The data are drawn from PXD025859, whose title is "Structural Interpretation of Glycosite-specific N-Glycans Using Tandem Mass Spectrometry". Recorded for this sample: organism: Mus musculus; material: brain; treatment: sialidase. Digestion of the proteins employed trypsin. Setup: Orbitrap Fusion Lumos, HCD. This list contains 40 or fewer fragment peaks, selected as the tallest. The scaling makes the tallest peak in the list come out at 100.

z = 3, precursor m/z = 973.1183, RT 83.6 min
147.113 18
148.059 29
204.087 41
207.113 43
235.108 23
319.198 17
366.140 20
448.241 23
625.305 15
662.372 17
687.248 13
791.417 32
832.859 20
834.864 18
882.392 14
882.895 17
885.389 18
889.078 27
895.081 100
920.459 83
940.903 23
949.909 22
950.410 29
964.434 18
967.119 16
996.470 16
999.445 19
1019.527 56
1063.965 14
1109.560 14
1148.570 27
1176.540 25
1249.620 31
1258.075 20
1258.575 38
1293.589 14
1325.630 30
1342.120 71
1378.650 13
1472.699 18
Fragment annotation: 147.113 -> y1; 319.198 -> y3; 448.241 -> y4; 662.372 -> y6; 791.417 -> y7; 920.459 -> y8; 1019.527 -> y9; 1148.570 -> y10; 1249.620 -> y11; 1378.650 -> y12; 1176.540 -> y20++; 1258.075 -> y21++; 1293.589 -> y22++; 1342.120 -> y23++; 895.081 -> y23+++; 235.108 -> b2; 834.864 -> b14++; 885.389 -> b15++; 949.909 -> b16++; 999.445 -> b17++; 1063.965 -> b18++; 940.903 -> b16-H2O++; 207.113 -> a2; 967.119 -> p-H2O+++; 950.410 -> b16++ iso1; 1258.575 -> y21++ iso1
Putative IDs:
#1 SFPAYYTSHVQEEQ(deam)TEVEETIEATK (confidence 0.60)
#2 SFPAYYTSHVQ(deam)EEQTEVEETIEATK (confidence 0.30)
Localization is not certain.
Protein: Neurofilament light polypeptide (Nefl, P08551)
Organism: Mus musculus